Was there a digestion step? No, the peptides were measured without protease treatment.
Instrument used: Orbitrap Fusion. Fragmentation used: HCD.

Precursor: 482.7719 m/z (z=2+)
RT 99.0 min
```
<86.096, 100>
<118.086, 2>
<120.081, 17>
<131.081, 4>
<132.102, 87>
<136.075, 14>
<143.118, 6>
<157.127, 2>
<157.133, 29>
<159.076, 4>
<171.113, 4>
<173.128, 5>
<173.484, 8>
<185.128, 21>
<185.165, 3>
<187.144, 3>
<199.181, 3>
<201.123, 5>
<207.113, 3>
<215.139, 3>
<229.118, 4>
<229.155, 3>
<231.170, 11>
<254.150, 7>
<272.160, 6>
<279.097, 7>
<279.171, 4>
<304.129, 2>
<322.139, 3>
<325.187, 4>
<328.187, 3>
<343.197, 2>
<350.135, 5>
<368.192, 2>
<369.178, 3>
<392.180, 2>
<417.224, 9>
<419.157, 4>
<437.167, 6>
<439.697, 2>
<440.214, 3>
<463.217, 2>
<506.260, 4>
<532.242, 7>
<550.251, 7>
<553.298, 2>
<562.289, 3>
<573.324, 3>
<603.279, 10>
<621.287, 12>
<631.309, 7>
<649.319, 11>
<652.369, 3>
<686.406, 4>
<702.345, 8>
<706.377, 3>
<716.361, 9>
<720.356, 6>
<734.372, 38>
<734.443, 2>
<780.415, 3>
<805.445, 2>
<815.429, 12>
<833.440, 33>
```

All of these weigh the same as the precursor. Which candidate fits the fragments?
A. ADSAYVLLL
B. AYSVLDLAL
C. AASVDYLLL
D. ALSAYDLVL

Selected: D, ALSAYDLVL. Matches (b and y ions) = 3 for A, 4 for B, 3 for C and 10 for D.

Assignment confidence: 0.99
Peak assignments: y1 132.102, y2 231.170, y7 780.415, b2 185.128, b3 272.160, b4 343.197, b5 506.260, b6 621.287, b7 734.372, b8 833.440, b3-H2O 254.150, b4-H2O 325.187, b6-H2O 603.279, b7-H2O 716.361, b8-H2O 815.429, a2 157.133, a7 706.377, a8 805.445, int. SA-CO 131.081, int. SA 159.076, int. LS-CO 173.128, int. LS 201.123, int. DL 229.118, int. YD 279.097, int. SAY-H2O 304.129, int. SAY 322.139, int. DLV 328.187, int. AYD 350.135, int. YDL 392.180, int. SAYD 437.167, int. AYDL 463.217, immonium L/I 86.096, immonium Y 136.075